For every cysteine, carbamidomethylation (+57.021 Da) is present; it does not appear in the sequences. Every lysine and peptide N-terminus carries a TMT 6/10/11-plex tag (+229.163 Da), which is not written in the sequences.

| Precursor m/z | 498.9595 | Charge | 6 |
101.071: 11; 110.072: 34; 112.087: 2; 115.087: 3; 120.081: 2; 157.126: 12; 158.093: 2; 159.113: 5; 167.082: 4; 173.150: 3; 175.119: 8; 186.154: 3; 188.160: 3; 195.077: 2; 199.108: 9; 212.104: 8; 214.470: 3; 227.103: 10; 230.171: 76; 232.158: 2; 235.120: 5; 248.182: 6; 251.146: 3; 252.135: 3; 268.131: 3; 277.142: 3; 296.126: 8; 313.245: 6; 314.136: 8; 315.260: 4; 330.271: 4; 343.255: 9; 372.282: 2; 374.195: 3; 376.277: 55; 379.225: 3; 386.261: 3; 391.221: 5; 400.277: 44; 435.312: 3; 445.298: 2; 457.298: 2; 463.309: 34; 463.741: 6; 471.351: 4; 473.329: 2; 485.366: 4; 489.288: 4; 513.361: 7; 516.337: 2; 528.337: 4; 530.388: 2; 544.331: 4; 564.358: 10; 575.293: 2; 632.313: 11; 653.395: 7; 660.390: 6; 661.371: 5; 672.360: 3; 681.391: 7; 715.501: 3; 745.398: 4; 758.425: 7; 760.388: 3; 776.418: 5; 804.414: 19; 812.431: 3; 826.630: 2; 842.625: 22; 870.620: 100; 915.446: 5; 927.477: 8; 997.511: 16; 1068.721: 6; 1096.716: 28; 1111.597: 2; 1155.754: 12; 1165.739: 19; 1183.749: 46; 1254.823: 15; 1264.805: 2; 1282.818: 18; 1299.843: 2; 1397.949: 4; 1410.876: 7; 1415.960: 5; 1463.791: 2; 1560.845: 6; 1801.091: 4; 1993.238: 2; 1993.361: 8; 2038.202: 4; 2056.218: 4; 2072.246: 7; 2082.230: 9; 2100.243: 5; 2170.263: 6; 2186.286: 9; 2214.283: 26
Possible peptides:
#1 LGIKPESVQPHRPTTNPNTSK	99%
Modifications: only the fixed ones; Elemental formula: C123[13C]12H225N34[15N]3O38; Calculated mass: 2987.7125 Da; Error: +0.3 ppm; Bonds covered: 14 of 20; Organism: Homo sapiens; Order not shown by the fragments: P5-E6, P10-R12, P13-T15, P17-N18
Annotation: imm Q (101.071), imm H (110.072), imm R-17 (112.087), int. PT (199.108), int. NP (212.104), int. PE (227.103), whole tag (230.171), y2^2 (232.158), int. PH (235.120), int. PES-18 (296.126), int. PES (314.136), a1 (315.260), b1 (343.255), a2 (372.282), y1 (376.277), y5-18^2 (379.225), int. PHR (391.221), b2 (400.277), y2-18 (445.298), y2 (463.309), int. IK (471.351), a3 (485.366), b3 (513.361), y3 (564.358), y4-18 (660.390), y4-17 (661.371), y5-17 (758.425), a4 (842.625), b4 (870.620), a6 (1068.721), b6 (1096.716), a7 (1155.754), b7-18 (1165.739), b7 (1183.749), a8 (1254.823), b8-18 (1264.805), b8 (1282.818), b9 (1410.876), y11-18 (1463.791), y12-18 (1560.845), b12 (1801.091), a15 (2072.246), b15-18 (2082.230), b15 (2100.243), a16 (2186.286), b16 (2214.283)

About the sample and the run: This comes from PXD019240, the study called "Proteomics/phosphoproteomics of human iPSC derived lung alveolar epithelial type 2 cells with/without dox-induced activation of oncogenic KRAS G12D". The material is from Homo sapiens. Proteins were cut into peptides with trypsin. Run on Q Exactive HF-X. Processing: isotope clusters collapsed and converted to charge 1; other peaks left as measured.